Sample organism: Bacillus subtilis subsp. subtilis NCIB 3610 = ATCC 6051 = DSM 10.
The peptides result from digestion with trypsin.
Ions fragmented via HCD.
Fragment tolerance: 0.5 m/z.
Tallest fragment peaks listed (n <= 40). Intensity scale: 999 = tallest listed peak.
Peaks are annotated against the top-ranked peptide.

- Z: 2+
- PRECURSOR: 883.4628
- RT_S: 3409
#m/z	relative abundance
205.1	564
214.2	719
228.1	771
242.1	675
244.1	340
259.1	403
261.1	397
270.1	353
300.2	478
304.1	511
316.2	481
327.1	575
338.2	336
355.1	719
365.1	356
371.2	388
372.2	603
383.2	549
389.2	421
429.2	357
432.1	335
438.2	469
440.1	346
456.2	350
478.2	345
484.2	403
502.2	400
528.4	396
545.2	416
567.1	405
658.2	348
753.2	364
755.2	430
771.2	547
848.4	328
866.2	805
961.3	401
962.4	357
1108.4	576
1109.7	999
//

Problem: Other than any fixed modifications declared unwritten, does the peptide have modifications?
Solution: No, none.

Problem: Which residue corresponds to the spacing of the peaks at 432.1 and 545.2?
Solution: They sit 113.1 apart, and that matches leucine or isoleucine (L/I) (residue mass 113.1).

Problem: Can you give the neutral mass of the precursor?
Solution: 1764.911 Da, calculated as (m/z − 1.00728) × 2.

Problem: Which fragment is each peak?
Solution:
  261.1 y2
  389.2 y3
  502.2 y4
  961.3 y8
  1108.4 y9
  205.1 b2
  304.1 b3
  432.1 b4
  545.2 b5
  658.2 b6
  484.2 y4-H2O

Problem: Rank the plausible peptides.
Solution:
#1 GFVQLLFNDETLQNK (confidence 0.99)